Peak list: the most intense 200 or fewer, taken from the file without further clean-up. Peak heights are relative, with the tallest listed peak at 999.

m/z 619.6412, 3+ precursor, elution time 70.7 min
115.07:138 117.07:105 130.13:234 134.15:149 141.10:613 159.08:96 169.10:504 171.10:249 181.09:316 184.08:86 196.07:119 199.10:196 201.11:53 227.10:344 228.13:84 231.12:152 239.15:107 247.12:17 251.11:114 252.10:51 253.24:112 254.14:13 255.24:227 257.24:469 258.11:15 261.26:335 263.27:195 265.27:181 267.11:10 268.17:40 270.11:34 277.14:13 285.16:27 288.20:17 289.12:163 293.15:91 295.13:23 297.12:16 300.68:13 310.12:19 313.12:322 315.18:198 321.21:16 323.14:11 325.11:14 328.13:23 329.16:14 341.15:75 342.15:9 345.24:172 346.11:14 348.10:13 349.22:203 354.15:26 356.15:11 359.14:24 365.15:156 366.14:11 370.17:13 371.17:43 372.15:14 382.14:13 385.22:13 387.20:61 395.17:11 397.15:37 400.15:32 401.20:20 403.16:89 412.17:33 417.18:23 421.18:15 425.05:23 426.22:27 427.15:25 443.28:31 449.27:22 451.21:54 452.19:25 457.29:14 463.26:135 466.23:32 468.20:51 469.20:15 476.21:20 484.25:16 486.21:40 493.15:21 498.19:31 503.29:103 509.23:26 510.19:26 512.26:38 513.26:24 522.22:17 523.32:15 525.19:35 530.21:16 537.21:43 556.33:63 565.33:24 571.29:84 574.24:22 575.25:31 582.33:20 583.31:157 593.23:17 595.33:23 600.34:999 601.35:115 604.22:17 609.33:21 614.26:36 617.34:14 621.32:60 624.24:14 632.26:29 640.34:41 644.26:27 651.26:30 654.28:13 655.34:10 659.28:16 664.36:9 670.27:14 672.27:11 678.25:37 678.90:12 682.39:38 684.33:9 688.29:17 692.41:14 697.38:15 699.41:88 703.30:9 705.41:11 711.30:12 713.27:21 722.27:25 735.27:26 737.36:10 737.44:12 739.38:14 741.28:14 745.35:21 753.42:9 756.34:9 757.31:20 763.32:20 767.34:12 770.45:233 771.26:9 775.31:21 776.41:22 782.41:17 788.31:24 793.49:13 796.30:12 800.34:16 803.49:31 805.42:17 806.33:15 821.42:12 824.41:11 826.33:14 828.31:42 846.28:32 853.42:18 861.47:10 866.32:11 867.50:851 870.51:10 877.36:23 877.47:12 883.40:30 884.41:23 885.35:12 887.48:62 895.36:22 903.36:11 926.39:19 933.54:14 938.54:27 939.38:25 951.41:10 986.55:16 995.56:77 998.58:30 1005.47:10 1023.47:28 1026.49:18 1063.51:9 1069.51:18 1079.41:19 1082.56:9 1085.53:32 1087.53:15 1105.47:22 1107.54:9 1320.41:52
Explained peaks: 503.29 [y4], 600.34 [y5 +P], 300.68 [y5²⁺], 699.41 [y6 +V], 770.45 [y7 +A], 867.50 [y8 +P], 938.54 [y9 +A], 995.56 [y10 +G], 574.24 [b6], 688.29 [b8 +GG], 775.31 [b9 +S], 385.22 [y3-NH3], 582.33 [y5-H2O], 583.31 [y5-NH3], 682.39 [y6-NH3], 753.42 [y7-NH3], 776.41 [y17-H2O²⁺], 270.11 [b3-H2O], 341.15 [b4-H2O], 670.27 [b8-H2O], 757.31 [b9-H2O], 565.33 [internal-PAVPTV], 130.13 [reporter ion], 134.15 [reporter ion], 342.15 [b4-H2O 13C], 601.35 [y5 13C]
Best hit: (+42.01)-ASSAQSGGSSGAPAVPTVQR
Est. probability: 0.90
Error: -0.3 ppm; Bonds covered: 10 of 19; Protein match: Staphylococcal nuclease domain-containing protein (Snd1, A0A9J7JA06); Taxon: Cricetulus griseus; Precursor neutral mass: 1855.902 Da

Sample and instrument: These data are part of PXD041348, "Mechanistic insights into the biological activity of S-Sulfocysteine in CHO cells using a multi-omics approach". Species sampled: Cricetulus griseus. Sample details: run type: fraction series; strain: CHO-K1 GS; material: cells; extract: tryptic peptides, high pH reversed-phase fraction; fraction: fraction 1. Proteolysis: trypsin. The measurements were made on timsTOF Pro.